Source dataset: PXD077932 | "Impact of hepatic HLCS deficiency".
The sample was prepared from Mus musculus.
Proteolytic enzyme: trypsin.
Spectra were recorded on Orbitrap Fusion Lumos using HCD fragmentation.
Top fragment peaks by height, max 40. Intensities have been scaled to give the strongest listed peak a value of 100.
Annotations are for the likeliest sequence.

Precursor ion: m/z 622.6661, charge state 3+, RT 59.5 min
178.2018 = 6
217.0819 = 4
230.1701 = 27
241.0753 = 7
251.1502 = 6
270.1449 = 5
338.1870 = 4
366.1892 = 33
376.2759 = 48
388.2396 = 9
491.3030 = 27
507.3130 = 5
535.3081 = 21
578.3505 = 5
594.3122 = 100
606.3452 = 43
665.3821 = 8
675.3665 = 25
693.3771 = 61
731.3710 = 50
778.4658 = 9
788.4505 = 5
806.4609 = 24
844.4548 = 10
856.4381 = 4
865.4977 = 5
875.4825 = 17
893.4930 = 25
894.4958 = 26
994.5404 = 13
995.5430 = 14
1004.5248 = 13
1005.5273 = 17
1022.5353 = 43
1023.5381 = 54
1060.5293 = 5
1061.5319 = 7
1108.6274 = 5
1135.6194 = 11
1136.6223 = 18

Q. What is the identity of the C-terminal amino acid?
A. Lysine [K].

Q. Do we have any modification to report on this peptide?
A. Yes. To be listed: a TMT 6/10/11-plex tag on the N-terminus and a TMT 6/10/11-plex tag on K13.

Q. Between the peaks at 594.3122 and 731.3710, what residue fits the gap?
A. Between the peaks lies a gap of 137.0588, matching histidine (H), for which the residue mass is 137.0589.

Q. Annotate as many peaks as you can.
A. y1 = 376.28; y2 = 491.30; y3 = 594.31; y4 = 731.37; y4^2 = 366.19; y5 = 844.45; y7 = 1060.53; b2 = 388.24; b3 = 535.31; b4 = 606.35; b5 = 693.38; b6 = 806.46; b7 = 893.49; b8 = 1022.54; b9 = 1135.62; b5-H2O = 675.37; b6-H2O = 788.45; b7-H2O = 875.48; b8-H2O = 1004.52; a3 = 507.31; a4 = 578.35; a5 = 665.38; a6 = 778.47; a7 = 865.50; a8 = 994.54; internal-SE = 217.08; internal-HC = 241.08; internal-LH = 251.15; tag ion = 230.17; b7 13C = 894.50; a8 13C = 995.54; b8 13C = 1023.54; y7 13C = 1061.53

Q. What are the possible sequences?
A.
- [TMT6plex]-GTFASLSELHCDK[TMT6plex]	almost certain, 99%

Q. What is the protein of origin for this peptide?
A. Hemoglobin subunit beta-2 (Hbb-b2, P02089), residues 84 to 96; the same sequence is also encoded elsewhere (other genes: 5).